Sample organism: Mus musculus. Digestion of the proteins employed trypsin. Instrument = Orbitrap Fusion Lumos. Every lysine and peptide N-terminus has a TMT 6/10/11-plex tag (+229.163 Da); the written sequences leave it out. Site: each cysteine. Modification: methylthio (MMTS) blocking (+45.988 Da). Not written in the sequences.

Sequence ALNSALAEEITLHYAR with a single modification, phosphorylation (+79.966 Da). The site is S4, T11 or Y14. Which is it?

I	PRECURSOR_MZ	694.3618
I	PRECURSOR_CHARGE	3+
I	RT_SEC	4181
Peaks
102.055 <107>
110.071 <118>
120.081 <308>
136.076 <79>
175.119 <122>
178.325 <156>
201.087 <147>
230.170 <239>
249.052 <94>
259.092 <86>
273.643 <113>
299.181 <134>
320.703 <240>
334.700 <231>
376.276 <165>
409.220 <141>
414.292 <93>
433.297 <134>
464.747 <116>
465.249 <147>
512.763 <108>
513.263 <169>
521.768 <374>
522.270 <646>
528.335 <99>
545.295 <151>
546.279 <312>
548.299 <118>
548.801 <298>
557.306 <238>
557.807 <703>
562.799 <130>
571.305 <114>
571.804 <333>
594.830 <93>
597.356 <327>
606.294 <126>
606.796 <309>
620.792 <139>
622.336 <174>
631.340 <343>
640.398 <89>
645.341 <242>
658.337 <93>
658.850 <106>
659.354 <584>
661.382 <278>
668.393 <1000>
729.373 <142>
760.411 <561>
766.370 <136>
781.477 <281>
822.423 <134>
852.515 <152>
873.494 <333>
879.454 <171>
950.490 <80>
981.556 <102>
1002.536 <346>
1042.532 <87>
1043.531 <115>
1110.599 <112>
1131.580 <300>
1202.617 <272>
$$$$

Ion(s) y6 at 760.411, y7 at 873.494 and y8 at 1002.536: match for S4, no match for T11. The assignment to S4 agrees with y6 at 760.411, y7 at 873.494 and y8 at 1002.536, while the assignment to Y14 does not. So it is S4: ALNS(ph)ALAEEITLHYAR.

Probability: 99%
Annotation: 102.055 (immonium E) | 110.071 (immonium H) | 136.076 (immonium Y) | 175.119 (y1) | 201.087 (int AE) | 230.170 (intact tag) | 259.092 (int EE) | 273.643 (y4(2+)) | 409.220 (y3) | 414.292 (b2) | 528.335 (b3) | 546.279 (y4) | 597.356 (b4-H3PO4) | 668.393 (b5-H3PO4) | 760.411 (y6) | 766.370 (b5) | 781.477 (b6-H3PO4) | 852.515 (b7-H3PO4) | 873.494 (y7) | 879.454 (b6) | 950.490 (b7) | 981.556 (b8-H3PO4) | 1002.536 (y8) | 1110.599 (b9-H3PO4) | 1131.580 (y9) | 1202.617 (y10)